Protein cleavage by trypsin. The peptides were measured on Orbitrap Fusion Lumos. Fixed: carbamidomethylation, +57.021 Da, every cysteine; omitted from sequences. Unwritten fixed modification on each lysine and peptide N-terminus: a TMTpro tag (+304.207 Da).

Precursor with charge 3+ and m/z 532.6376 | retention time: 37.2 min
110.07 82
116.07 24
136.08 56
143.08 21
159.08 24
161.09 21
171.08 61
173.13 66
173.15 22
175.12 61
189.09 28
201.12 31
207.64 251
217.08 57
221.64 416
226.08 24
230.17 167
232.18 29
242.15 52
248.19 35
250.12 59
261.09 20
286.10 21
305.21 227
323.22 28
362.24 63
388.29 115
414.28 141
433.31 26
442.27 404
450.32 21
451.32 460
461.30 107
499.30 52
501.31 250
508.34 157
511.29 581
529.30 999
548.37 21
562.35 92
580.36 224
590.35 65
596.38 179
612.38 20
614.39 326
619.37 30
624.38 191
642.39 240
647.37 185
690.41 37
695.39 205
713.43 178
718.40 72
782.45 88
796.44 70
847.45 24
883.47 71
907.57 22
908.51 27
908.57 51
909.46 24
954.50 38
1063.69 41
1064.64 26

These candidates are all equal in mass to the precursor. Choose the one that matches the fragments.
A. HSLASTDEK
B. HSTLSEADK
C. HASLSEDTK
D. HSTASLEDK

Answer: A
Matched b and y ions by option: 11 for A, 4 for B, 6 for C and 5 for D.

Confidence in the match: strong, 90%
What each peak is:
y1: 451.32
y2: 580.36
y3: 695.39
y4: 796.44
y5: 883.47
y6: 954.50
b1: 442.27
b1²⁺: 221.64
b2: 529.30
b3: 642.39
b4: 713.43
y1-H2O: 433.31
y2-H2O: 562.35
b2-H2O: 511.29
b3-H2O: 624.38
b5-H2O: 782.45
a1: 414.28
a2: 501.31
a3: 614.39
internal-AS: 159.08
internal-ST-CO: 161.09
internal-ST-H2O: 171.08
internal-SL-CO: 173.13
internal-ST: 189.09
internal-SL: 201.12
internal-TD: 217.08
imm. H: 110.07
whole tag: 305.21